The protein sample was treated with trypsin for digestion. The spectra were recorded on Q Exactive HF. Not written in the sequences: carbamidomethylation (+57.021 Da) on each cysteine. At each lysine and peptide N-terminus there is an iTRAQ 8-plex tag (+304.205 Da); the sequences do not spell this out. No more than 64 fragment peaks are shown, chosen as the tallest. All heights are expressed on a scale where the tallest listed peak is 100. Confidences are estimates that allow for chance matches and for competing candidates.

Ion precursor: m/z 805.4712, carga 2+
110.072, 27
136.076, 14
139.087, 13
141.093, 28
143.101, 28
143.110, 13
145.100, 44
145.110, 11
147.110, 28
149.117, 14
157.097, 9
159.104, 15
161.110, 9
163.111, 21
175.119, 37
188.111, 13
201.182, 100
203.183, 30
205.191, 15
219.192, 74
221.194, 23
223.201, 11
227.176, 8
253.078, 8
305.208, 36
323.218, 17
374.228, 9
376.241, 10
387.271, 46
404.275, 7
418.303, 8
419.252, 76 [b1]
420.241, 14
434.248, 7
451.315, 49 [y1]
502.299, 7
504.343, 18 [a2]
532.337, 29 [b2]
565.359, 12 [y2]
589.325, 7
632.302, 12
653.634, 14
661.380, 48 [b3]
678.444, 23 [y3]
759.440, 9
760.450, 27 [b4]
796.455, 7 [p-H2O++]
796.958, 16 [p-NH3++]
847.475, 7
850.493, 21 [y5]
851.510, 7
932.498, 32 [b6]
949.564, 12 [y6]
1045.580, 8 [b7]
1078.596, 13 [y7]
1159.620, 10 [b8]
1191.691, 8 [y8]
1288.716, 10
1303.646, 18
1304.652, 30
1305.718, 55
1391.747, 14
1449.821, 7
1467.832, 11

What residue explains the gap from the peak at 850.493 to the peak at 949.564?
The gap equals 99.071 and corresponds to valine (V), which has a residue mass of 99.068.

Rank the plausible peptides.
NIEVGDLNK, almost certain, 99%

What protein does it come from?
Hemolymph clottable protein (C7M84_016267, A0A423SNP0), residues 13 to 21; it is shared, with other genes numbering 2.